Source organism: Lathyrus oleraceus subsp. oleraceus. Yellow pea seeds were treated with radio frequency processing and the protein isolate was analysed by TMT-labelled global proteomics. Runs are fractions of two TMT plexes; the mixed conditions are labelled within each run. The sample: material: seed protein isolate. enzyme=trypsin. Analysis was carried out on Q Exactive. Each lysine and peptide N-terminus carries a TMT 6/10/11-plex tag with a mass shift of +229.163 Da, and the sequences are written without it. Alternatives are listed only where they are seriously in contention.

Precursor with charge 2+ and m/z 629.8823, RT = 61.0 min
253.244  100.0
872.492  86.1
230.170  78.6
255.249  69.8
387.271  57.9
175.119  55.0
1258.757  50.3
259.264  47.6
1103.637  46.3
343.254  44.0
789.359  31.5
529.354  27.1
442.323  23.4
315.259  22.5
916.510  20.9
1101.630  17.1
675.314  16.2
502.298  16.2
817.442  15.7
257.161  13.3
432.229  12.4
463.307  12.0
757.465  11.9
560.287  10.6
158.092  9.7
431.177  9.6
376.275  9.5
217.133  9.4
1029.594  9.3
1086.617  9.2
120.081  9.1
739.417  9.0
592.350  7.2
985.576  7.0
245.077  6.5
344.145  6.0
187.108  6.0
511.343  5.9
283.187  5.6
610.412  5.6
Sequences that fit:
1) LVSVEDIVR (99%)
Theoretical neutral mass: 1257.7495 Da; Explained intensity: 57%; Cleavages seen: 7 of 8; Precursor neutral mass: 1257.750 Da; Order taken from the database: V4-E5
Assignments: 158.092: y1-NH3; 175.119: y1; 187.108: int. VS; 230.170: whole tag; 245.077: int. ED; 257.161: y2-NH3; 315.259: a1; 343.254: b1; 344.145: int. VED; 387.271: y3; 431.177: int. SVED; 442.323: b2; 502.298: y4; 511.343: b3-H2O; 529.354: b3; 610.412: b4-H2O; 757.465: b5; 817.442: y7; 872.492: b6; 916.510: y8; 985.576: b7; 1258.757: precursor
Apparently also in the isolation window: SDQDNPFIFESK [z=3] - 376.275: y1; 432.229: b2; 463.307: y2; 560.287: b3; 592.350: y3; 675.314: b4; 739.417: y4; 789.359: b5